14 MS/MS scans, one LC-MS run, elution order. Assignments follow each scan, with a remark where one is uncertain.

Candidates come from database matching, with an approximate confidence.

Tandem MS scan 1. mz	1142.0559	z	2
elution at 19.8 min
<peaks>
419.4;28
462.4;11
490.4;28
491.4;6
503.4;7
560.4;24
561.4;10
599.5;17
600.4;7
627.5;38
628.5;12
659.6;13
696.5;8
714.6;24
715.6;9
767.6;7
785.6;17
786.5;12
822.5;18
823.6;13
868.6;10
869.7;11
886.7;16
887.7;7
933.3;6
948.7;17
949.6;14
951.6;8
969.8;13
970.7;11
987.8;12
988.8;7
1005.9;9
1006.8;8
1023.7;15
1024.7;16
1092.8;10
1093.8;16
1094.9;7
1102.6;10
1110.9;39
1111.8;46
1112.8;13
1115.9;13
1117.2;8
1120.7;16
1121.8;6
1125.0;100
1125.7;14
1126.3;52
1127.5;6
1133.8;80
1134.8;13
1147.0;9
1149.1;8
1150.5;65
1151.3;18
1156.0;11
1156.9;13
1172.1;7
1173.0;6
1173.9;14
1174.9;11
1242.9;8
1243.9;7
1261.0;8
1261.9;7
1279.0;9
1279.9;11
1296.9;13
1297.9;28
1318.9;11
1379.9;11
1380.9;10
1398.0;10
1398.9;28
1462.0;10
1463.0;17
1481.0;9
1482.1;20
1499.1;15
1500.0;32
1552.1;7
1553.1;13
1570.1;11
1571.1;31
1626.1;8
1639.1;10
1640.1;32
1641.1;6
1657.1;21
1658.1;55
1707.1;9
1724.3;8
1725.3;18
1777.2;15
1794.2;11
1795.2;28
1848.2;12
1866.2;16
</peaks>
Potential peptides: no confident match

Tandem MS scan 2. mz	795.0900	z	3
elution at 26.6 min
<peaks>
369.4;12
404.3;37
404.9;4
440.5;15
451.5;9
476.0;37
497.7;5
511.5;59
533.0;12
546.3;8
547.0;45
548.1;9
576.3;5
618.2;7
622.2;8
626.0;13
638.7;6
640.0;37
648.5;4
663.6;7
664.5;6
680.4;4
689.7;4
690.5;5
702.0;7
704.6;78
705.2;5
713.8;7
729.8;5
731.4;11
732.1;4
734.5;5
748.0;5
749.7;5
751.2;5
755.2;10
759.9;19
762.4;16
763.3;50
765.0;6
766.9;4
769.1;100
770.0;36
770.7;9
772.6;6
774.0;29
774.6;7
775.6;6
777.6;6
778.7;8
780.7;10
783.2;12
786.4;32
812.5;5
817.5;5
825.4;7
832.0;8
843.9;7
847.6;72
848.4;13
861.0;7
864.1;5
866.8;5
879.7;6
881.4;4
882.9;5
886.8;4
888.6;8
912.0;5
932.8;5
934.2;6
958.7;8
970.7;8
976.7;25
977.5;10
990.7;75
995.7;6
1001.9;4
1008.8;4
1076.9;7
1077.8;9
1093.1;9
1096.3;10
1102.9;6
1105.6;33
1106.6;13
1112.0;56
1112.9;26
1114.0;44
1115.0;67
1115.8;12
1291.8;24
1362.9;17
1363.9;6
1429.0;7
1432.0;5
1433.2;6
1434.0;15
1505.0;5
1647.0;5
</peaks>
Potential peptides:
1. [+304.2071]-K[+304.2071]AAAAAWEEPSSGN[+0.9840]GTAR (confident, 99%)
Elemental formula: C90[13C]14H165N25[15N]4O34; Intensity explained: 48%; Backbone bonds with an ion: 10 of 17
Peak annotations: 369.4 [b1(2+)]; 404.3 [y4]; 440.5 [b3(2+)]; 476.0 [b4(2+)]; 511.5 [b5(2+)]; 547.0 [b6(2+)]; 640.0 [b7(2+)]; 663.6 [y7]; 704.6 [b8(2+)]; 769.1 [b9(2+)]; 780.7 [a2]; 847.6 [y9]; 848.4 [y9 isotope]; 879.7 [b3]; 932.8 [b4-18]; 976.7 [y10]; 977.5 [y10 isotope]; 990.7 [b14(2+)]; 1096.3 [b17-18(2+)]; 1105.6 [y11]; 1106.6 [y11 isotope]; 1291.8 [y12]; 1362.9 [y13]; 1363.9 [y13 isotope]; 1647.0 [y17]

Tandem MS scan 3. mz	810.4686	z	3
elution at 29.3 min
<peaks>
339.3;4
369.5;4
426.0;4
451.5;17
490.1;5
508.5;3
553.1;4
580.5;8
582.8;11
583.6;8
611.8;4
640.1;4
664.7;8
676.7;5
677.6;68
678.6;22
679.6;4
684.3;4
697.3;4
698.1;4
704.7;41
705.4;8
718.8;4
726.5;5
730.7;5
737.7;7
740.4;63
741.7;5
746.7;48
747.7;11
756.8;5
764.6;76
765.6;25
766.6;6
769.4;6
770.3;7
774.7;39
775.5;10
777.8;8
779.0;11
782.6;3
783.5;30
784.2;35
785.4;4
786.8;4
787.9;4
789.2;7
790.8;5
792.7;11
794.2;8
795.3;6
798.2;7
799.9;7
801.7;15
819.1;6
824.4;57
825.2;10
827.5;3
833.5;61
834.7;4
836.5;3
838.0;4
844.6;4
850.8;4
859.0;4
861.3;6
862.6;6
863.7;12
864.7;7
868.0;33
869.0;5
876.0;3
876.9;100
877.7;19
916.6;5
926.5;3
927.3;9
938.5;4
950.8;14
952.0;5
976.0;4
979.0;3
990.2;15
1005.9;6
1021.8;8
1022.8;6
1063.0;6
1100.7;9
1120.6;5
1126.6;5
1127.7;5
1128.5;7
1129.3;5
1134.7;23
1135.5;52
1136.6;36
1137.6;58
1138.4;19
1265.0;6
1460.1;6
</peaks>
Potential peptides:
1. [+304.2071]-K[+304.2071]LGAGEGGEASVSPEK[+304.2071] via the M+1 peak (confident, 99%)
Elemental formula: C87[13C]21H181N21[15N]6O34; Intensity explained: 44%; Backbone bonds with an ion: 11 of 15
Peak annotations: 426.0 [b2(2+)]; 451.5 [y1]; 580.5 [y2]; 582.8 [b6(2+)]; 640.1 [b8(2+)]; 677.6 [y3]; 678.6 [y3 isotope]; 704.7 [b9(2+)]; 737.7 [b1]; 740.4 [b10(2+)]; 764.6 [y4]; 765.6 [y4 isotope]; 774.7 [b11-18(2+)]; 783.5 [b11(2+)]; 833.5 [b12(2+)]; 850.8 [b2]; 863.7 [y5]; 864.7 [y5 isotope]; 876.9 [b13(2+)]; 950.8 [y6 or a4]; 1021.8 [y7]; 1022.8 [y7 isotope]

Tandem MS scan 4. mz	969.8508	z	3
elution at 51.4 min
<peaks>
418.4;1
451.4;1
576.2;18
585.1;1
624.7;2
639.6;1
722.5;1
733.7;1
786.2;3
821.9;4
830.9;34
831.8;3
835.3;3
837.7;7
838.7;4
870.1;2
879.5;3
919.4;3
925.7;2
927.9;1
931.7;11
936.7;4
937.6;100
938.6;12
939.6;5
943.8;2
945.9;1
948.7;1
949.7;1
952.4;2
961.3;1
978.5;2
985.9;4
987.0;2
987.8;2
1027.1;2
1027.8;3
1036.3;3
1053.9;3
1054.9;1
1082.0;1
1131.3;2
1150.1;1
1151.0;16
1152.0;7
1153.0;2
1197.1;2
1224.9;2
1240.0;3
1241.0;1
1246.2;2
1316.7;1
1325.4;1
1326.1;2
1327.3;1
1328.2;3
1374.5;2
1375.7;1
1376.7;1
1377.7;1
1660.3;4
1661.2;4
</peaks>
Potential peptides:
1. [+304.2071]-IAC[+57.0215]K[+304.2071]S[+79.9663]PPPESVDTPTSTK[+304.2071] (fairly confident, 90%)
Elemental formula: C105[13C]21H211N24[15N]6O42PS; Intensity explained: 70%; Backbone bonds with an ion: 5 of 17
Peak annotations: 576.2 [b5-98(2+)]; 786.2 [b9-98(2+)]; 821.9 [y13-18(2+)]; 830.9 [y13(2+)]; 835.3 [b9(2+)]; 837.7 [y5]; 838.7 [y5 isotope]; 879.5 [b11-98(2+)]; 919.4 [b11-18(2+)]; 936.7 [b12-98(2+)]; 937.6 [prec-98(3+)]; 985.9 [b12(2+)]; 1053.9 [y7]; 1054.9 [y7 isotope]; 1151.0 [b5-98]; 1152.0 [b5-98 isotope]; 1240.0 [y9]; 1241.0 [y9 isotope]; 1660.3 [y13]; 1661.2 [y13 isotope]

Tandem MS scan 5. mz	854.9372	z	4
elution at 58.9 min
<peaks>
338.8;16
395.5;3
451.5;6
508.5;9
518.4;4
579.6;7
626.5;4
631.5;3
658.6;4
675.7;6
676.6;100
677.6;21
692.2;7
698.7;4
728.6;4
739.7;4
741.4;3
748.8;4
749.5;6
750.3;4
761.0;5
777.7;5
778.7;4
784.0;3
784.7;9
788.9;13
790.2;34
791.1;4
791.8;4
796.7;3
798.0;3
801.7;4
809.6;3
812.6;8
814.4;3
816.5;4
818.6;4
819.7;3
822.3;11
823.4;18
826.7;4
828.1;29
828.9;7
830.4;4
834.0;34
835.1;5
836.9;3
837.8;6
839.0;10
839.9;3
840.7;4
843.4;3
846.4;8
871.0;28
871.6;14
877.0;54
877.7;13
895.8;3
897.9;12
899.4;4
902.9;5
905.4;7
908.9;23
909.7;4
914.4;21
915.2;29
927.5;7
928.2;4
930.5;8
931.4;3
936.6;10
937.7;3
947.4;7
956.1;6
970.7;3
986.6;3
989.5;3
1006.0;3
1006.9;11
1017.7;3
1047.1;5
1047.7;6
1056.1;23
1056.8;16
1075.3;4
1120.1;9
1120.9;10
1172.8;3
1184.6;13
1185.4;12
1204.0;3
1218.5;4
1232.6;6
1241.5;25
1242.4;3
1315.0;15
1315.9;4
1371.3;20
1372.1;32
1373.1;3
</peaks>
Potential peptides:
1. [+304.2071]-GGPPGQFHDNANGGQN[+0.9840]GTVQEIM[+15.9949]IPAGK[+304.2071] (doubtful, 35%)
2. [+304.2071]-GGPPGQFHDNAN[+0.9840]GGQNGTVQEIM[+15.9949]IPAGK[+304.2071] (doubtful, 35%)
3. [+304.2071]-GGPPGQFHDN[+0.9840]ANGGQNGTVQEIM[+15.9949]IPAGK[+304.2071] (doubtful, 20%)
4. [+304.2071]-GGPPGQ[+0.9840]FHDNANGGQNGTVQEIM[+15.9949]IPAGK[+304.2071] (doubtful, 5%)
The peaks do not settle the modification site.
Peak annotations (top candidate): 338.8 [y4(2+)]; 451.5 [y1]; 508.5 [y2]; 676.6 [y4]; 677.6 [y4 isotope]; 936.6 [y6]; 937.7 [y6 isotope]; 1006.9 [b18(2+)]; 1056.1 [b19(2+)]; 1120.1 [b20(2+)]; 1184.6 [b21(2+)]; 1241.5 [b22(2+)]; 1315.0 [b23(2+)]; 1371.3 [b24(2+)]

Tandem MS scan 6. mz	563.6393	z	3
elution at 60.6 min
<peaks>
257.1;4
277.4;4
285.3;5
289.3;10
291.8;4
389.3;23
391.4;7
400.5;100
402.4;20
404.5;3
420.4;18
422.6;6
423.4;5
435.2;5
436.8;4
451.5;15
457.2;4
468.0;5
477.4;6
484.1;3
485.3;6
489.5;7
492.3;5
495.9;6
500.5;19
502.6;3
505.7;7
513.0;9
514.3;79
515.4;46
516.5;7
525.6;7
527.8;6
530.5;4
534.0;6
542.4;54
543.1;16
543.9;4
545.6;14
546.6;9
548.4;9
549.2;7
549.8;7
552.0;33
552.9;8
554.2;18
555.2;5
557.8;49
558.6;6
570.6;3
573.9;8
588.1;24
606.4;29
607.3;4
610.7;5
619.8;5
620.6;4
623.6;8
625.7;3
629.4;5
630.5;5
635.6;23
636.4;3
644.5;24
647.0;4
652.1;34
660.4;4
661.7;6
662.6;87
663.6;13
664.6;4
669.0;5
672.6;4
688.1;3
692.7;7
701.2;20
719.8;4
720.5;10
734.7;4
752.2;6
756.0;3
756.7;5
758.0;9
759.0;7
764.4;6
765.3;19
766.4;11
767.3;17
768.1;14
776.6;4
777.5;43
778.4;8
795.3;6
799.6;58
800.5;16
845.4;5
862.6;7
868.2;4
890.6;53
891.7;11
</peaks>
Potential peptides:
1. [+304.2071]-N[+0.9840]GENGIHFLLNR (confident, 98%)
Elemental formula: C68[13C]7H118N20[15N]2O22; Intensity explained: 59%; Backbone bonds with an ion: 11 of 11
Peak annotations: 289.3 [y2]; 400.5 [y6(2+)]; 402.4 [y3]; 420.4 [b1]; 477.4 [b2]; 514.3 [b7(2+)]; 515.4 [y4]; 516.5 [y4 isotope]; 542.4 [y9(2+)]; 557.8 [prec-18(3+)]; 588.1 [b8(2+)]; 606.4 [b3]; 607.3 [b3 isotope]; 635.6 [y11(2+) or b9-18(2+)]; 644.5 [b9(2+) or y5-18]; 662.6 [y5]; 663.6 [y5 isotope]; 701.2 [b10(2+)]; 720.5 [b4]; 758.0 [b11(2+)]; 777.5 [b5]; 778.4 [b5 isotope]; 799.6 [y6]; 800.5 [y6 isotope]; 890.6 [b6]; 891.7 [b6 isotope]

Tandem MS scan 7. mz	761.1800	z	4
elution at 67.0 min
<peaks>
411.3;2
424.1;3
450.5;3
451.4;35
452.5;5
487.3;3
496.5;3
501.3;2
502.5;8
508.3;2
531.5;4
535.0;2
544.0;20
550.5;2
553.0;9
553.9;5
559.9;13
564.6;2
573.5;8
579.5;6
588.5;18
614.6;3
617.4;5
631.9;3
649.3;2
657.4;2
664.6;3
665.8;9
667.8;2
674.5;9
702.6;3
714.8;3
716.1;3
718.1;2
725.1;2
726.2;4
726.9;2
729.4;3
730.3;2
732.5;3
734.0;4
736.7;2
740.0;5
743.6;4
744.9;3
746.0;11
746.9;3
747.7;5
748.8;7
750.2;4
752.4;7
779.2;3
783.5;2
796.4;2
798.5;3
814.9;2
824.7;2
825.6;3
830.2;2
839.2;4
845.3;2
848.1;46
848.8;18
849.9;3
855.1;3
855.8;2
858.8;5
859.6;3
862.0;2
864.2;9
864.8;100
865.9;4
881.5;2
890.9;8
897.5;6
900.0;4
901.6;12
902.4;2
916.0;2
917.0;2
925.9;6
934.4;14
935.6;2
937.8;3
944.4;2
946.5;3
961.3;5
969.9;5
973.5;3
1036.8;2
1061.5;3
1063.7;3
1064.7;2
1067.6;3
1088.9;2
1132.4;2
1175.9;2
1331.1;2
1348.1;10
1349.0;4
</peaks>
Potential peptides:
1. [+304.2071]-SPSN[+0.9840]GVGSLASK[+304.2071]PVDVASDNVK[+304.2071] (fairly confident, 85%)
Elemental formula: C113[13C]21H224N28[15N]6O44; Intensity explained: 29%; Backbone bonds with an ion: 8 of 21
Peak annotations: 451.4 [y1]; 452.5 [y1 isotope]; 553.0 [b9(2+)]; 588.5 [y11-18(3+) or b10(2+)]; 664.6 [y3]; 674.5 [b4-17 or y10(2+)]; 748.8 [b5]; 848.1 [b12(2+)]; 890.9 [y11(2+)]; 934.4 [y12(2+)]; 937.8 [y6]; 969.9 [y13(2+)]; 1348.1 [y10]; 1349.0 [y10 isotope]

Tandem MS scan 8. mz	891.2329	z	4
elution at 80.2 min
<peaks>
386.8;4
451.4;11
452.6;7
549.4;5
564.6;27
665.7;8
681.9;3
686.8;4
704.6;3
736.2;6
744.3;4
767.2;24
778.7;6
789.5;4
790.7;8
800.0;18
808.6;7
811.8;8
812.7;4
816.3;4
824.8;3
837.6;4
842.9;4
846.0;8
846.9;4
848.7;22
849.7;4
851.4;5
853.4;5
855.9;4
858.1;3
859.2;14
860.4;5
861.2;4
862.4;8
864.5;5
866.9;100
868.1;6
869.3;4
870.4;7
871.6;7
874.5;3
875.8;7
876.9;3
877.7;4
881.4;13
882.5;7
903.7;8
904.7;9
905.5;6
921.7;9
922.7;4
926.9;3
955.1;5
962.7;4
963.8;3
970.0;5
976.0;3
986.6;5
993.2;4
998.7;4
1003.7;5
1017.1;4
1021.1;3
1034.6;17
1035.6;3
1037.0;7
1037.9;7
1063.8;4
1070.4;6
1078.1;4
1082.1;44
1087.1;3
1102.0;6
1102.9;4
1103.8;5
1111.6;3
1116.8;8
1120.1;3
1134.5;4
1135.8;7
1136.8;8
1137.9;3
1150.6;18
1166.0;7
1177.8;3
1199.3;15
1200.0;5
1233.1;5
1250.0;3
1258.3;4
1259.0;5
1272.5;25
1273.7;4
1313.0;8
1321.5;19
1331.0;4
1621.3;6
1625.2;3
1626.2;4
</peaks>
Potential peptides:
1. [+304.2071]-STLTTLPFPGAEANS[+79.9663]PGK[+304.2071]AEAEK[+304.2071]PR (leaning, 65%)
Peak annotations: 704.6 [y3]; 790.7 [b5-18]; 800.0 [y17(3+)]; 808.6 [b5]; 846.0 [y10(2+)]; 848.7 [y19-98(3+) or y18(3+)]; 866.9 [prec-98(4+)]; 881.4 [y19(3+)]; 904.7 [y5]; 921.7 [b6]; 922.7 [b6 isotope]; 1150.6 [y16(2+)]; 1199.3 [y17(2+)]; 1272.5 [y18(2+) or y19-98(2+)]; 1321.5 [y19(2+)]

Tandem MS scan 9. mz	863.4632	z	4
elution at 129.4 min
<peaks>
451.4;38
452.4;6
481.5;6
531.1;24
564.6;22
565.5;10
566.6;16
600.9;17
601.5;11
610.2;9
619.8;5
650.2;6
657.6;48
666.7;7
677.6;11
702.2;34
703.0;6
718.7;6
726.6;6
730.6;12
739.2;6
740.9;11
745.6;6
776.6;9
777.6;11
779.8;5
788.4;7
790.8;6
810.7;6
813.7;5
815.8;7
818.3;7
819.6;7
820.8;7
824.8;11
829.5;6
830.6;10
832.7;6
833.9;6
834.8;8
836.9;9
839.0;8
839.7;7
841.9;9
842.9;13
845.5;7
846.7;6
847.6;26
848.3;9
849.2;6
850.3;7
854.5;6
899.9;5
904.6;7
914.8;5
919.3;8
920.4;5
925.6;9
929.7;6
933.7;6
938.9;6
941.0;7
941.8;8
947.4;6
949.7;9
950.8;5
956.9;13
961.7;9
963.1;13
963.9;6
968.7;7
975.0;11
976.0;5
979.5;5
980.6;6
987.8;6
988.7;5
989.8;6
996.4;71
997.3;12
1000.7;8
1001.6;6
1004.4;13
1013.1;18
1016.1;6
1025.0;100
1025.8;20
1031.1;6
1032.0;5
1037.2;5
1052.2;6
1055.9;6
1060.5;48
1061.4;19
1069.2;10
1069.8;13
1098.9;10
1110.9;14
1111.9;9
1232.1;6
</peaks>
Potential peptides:
1. [+304.2071]-NADIDQVASLAGPGGQVEIEQNFLNNK[+304.2071] via the M+1 peak (tentative, 60%)
2. [+304.2071]-NADIDQVASLAGPGGQVEIEQNFLNN[+0.9840]K[+304.2071] (doubtful, 5%)
The extra dalton could be deamidation or an isotope peak.
Peak annotations (top candidate): 451.4 [y1]; 452.4 [y1 isotope]; 702.2 [b11(2+)]; 919.3 [y13(2+)]; 949.7 [b17(2+)]; 996.4 [y15(2+)]; 1025.0 [y16(2+)]; 1060.5 [b7 or y17(2+)]

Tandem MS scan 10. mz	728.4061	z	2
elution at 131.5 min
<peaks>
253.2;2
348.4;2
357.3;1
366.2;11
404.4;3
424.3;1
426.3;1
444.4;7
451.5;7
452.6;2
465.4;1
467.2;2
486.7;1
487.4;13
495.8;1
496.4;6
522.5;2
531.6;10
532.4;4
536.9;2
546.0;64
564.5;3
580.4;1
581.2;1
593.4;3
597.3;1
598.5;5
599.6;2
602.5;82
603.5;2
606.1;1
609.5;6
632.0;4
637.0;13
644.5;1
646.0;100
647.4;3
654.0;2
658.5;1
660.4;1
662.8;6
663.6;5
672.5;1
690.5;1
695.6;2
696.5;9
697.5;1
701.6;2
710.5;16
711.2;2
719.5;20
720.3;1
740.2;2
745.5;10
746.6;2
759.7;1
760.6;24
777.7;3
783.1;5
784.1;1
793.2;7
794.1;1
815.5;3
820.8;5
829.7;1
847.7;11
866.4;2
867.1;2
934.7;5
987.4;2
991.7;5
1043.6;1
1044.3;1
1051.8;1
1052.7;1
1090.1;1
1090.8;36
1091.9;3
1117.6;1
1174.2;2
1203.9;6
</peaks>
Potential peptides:
1. [+304.2071]-VQDLSSGVLSF (confident, 99%)
Elemental formula: C59[13C]7H107N13[15N]2O21; Intensity explained: 25%; Backbone bonds with an ion: 8 of 10
Peak annotations: 253.2 [y2]; 366.2 [y3]; 404.4 [b1]; 522.5 [y5]; 609.5 [y6]; 647.4 [b3]; 696.5 [y7]; 697.5 [y7 isotope]; 719.5 [prec-18(2+)]; 760.6 [b4]; 847.7 [b5]; 934.7 [b6]; 991.7 [b7]; 1090.8 [b8]; 1091.9 [b8 isotope]; 1203.9 [b9]

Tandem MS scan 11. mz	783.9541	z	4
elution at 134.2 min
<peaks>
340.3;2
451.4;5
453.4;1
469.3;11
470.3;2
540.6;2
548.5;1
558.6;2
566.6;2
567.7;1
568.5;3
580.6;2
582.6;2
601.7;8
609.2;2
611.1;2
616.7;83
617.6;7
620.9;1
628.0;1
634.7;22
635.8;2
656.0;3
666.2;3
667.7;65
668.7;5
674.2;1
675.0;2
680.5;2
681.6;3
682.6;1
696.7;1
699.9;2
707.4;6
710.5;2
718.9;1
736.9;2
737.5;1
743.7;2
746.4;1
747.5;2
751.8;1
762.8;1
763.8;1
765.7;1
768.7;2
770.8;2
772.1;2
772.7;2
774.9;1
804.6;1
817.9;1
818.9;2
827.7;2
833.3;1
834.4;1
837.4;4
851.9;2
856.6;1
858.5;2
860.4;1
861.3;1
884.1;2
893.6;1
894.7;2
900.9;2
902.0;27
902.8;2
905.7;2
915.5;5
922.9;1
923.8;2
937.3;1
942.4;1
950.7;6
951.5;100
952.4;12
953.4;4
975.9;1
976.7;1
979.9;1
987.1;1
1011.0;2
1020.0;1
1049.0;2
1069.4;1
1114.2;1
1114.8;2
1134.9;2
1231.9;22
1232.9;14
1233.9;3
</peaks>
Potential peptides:
1. [+304.2071]-LK[+304.2071]AELGIPLEEVPPEEINYLTR via the M+1 peak (fairly confident, 95%)
Elemental formula: C131[13C]14H237N29[15N]4O42; Intensity explained: 60%; Backbone bonds with an ion: 5 of 21
Peak annotations: 616.7 [y10(2+)]; 667.7 [b7(2+)]; 772.7 [b9(2+)]; 902.0 [b11(2+)]; 905.7 [y21(3+)]; 951.5 [b12(2+)]; 1231.9 [y10]; 1232.9 [y10 isotope]

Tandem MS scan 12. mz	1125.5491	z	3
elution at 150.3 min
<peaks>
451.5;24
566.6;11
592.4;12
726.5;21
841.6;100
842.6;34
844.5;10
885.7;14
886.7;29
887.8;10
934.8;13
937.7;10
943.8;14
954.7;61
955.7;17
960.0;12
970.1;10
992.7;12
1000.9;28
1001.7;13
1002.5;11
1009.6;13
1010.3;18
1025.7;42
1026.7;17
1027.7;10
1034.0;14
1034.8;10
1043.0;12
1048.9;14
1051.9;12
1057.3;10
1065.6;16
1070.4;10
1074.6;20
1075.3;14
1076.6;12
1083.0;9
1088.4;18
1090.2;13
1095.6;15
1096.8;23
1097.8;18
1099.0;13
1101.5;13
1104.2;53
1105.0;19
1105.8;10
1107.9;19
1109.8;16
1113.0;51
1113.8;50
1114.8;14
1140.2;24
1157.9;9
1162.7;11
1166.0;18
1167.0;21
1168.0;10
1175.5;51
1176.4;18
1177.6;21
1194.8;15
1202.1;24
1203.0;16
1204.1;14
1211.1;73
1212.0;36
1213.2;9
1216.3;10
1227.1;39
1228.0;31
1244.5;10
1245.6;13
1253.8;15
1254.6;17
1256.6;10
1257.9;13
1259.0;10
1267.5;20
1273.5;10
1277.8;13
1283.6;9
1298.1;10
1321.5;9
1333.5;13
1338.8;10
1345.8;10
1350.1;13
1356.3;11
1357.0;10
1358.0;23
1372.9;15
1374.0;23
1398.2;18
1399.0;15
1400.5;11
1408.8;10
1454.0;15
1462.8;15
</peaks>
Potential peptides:
1. [+304.2071]-ATDFFGGILM[+15.9949]NNTTDVEMAAIDC[+57.0215]DK[+304.2071] via the M+1 peak (leaning, 70%)
2. [+304.2071]-ATDFFGGILM[+15.9949]NN[+0.9840]TTDVEMAAIDC[+57.0215]DK[+304.2071] (doubtful, 10%)
3. [+304.2071]-ATDFFGGILM[+15.9949]N[+0.9840]NTTDVEMAAIDC[+57.0215]DK[+304.2071] (doubtful, 10%)
4. [+304.2071]-ATDFFGGILMNNTTDVEM[+15.9949]AAIDC[+57.0215]DK[+304.2071] via the M+1 peak (doubtful, 5%)
Peak annotations (top candidate): 451.5 [y1]; 566.6 [y2]; 592.4 [b3]; 726.5 [y3]; 841.6 [y4]; 842.6 [y4 isotope]; 886.7 [b5]; 887.8 [b5 isotope]; 943.8 [b6]; 954.7 [y5]; 955.7 [y5 isotope]; 1025.7 [y6]; 1026.7 [y6 isotope]; 1096.8 [y7]; 1097.8 [y7 isotope]; 1175.5 [b19(2+)]; 1211.1 [b20(2+)]; 1216.3 [y19(2+)]; 1227.1 [b9]; 1267.5 [b21(2+)]; 1357.0 [y9]; 1374.0 [b10]

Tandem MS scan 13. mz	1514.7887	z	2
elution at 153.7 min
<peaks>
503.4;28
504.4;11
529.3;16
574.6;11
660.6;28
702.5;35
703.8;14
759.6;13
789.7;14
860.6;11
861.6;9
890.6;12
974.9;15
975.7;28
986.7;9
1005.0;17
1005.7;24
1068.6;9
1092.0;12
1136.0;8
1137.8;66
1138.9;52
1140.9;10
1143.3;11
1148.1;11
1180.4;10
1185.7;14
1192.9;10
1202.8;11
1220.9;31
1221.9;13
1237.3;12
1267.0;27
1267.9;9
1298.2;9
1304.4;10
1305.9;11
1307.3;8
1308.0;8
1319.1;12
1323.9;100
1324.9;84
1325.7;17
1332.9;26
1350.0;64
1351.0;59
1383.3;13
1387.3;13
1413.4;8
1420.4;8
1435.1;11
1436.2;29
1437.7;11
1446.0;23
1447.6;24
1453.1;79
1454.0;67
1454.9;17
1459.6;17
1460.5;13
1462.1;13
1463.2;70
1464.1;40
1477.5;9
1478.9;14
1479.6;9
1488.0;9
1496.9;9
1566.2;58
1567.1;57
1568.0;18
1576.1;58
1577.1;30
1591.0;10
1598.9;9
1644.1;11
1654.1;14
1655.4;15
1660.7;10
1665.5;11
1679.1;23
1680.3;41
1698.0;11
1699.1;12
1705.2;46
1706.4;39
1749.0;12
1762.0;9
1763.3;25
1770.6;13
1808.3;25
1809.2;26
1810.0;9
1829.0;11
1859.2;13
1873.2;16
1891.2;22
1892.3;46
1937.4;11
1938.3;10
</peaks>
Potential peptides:
1. [+304.2071]-VVAQSTNSEEIIEGEYNTVMLAIGR via the M+1 peak (confident, 99%)
Elemental formula: C124[13C]7H216N32[15N]2O45S; Intensity explained: 63%; Backbone bonds with an ion: 17 of 24
Peak annotations: 574.6 [b3]; 660.6 [y6]; 702.5 [b4]; 759.6 [y7]; 789.7 [b5]; 860.6 [y8]; 890.6 [b6]; 974.9 [y9]; 986.7 [b7-18]; 1005.0 [b7]; 1092.0 [b8]; 1137.8 [y10]; 1138.9 [y10 isotope]; 1192.9 [a9]; 1202.8 [b9-18]; 1220.9 [b9]; 1221.9 [b9 isotope]; 1267.0 [y11]; 1267.9 [y11 isotope]; 1305.9 [y12-18]; 1323.9 [y12]; 1324.9 [y12 isotope]; 1332.9 [b10-17]; 1350.0 [b10]; 1351.0 [b10 isotope]; 1435.1 [a11 or y13-18]; 1446.0 [b11-17]; 1453.1 [y13]; 1454.0 [y13 isotope]; 1463.2 [b11]; 1464.1 [b11 isotope]; 1566.2 [y14]; 1567.1 [y14 isotope]; 1576.1 [b12]; 1577.1 [b12 isotope]; 1679.1 [y15]; 1705.2 [b13]; 1762.0 [b14]; 1808.3 [y16]; 1809.2 [y16 isotope]; 1873.2 [b15-18]; 1891.2 [b15]; 1937.4 [y17]; 1938.3 [y17 isotope]

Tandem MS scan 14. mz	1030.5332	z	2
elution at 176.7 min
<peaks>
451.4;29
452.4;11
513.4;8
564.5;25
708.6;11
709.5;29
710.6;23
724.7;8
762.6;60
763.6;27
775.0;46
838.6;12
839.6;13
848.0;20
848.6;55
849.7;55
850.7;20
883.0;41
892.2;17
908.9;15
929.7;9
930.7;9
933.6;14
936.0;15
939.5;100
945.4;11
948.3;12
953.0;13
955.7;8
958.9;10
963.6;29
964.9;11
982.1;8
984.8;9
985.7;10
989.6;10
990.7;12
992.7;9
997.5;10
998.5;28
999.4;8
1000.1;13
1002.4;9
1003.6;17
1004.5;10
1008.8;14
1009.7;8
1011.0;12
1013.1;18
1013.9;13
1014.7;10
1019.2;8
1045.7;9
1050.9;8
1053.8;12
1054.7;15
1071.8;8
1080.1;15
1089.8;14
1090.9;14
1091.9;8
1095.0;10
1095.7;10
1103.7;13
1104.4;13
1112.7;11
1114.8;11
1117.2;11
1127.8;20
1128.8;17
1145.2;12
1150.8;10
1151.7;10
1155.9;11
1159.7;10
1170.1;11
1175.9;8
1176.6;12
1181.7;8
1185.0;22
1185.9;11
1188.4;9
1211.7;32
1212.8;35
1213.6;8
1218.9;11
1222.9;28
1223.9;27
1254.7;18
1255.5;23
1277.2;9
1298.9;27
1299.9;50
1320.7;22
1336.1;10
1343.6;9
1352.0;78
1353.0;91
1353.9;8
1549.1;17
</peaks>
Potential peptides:
1. [+304.2071]-QDTISPEFEPVFSLF (tentative, 50%)
Peak annotations: 513.4 [y4]; 709.5 [y6]; 762.6 [b4]; 763.6 [b4 isotope]; 838.6 [y7]; 849.7 [b5]; 850.7 [b5 isotope]; 929.7 [b6-17]; 985.7 [y8]; 1114.8 [y9]; 1211.7 [y10]; 1222.9 [b8]; 1298.9 [y11]; 1352.0 [b9]

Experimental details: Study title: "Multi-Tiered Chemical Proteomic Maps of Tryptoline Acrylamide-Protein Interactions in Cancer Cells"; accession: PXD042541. The analysed material came from Homo sapiens. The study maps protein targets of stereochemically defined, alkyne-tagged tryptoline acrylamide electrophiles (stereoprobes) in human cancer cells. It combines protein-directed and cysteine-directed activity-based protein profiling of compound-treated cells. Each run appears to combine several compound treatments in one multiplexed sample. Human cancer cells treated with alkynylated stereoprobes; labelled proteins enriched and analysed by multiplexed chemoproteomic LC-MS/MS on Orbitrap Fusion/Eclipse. Recorded for this sample: strain: Ramos; material: cells. Enzyme: trypsin. Fragmented using CID. The fragment scans are low resolution (about ±0.5 m/z).